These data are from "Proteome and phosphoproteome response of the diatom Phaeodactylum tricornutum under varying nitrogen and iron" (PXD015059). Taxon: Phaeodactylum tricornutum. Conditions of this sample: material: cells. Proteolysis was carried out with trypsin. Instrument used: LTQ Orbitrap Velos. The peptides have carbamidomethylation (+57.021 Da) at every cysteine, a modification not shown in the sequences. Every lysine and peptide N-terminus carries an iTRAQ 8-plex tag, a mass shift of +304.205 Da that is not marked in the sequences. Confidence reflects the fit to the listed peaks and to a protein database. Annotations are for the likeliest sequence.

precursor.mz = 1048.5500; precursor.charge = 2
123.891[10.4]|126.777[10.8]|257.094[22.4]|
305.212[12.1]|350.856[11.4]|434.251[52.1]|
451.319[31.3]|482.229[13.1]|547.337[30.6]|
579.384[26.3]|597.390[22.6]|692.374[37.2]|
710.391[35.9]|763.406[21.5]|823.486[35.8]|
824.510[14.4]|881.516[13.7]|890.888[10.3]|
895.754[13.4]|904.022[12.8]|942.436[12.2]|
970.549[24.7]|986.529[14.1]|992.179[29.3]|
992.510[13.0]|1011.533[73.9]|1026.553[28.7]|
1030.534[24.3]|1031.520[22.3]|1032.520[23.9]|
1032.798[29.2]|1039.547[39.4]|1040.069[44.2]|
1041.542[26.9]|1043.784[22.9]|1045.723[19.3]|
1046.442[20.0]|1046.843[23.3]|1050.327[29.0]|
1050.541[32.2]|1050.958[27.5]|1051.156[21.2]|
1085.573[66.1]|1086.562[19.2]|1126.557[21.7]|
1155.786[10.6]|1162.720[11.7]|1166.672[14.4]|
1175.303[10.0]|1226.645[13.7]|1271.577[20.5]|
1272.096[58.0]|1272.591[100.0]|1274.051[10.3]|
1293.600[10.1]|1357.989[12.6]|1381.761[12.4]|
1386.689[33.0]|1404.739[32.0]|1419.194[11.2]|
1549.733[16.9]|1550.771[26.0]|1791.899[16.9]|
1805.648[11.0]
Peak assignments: 482.229 [y4] | 692.374 [y6 +PI] | 763.406 [y7 +A] | 1011.533 [y9 +TF] | 1126.557 [y10 +D] | 1386.689 [y12 +LF] | 434.251 [b1 +E] | 547.337 [b2 +L] | 710.391 [b3 +Y] | 823.486 [b4 +L] | 970.549 [b5 +F] | 1085.573 [b6 +D] | 1404.739 [b9 +TFA] | 1039.547 [p-H2O²⁺] | 305.212 [tag ion]
Top hit: ELYLFDTFAPIGSYR (very strong, 99%)
Modified residues: only the fixed ones
Precursor error: -3.7 ppm
Bond coverage: 9 of 14
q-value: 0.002
Protein: Macrocin O-methyltransferase (PTTT1_LOCUS32913, A0A8J9SAW5)
Residues the ladder does not order: T7-F8, P10-I11, G12-R15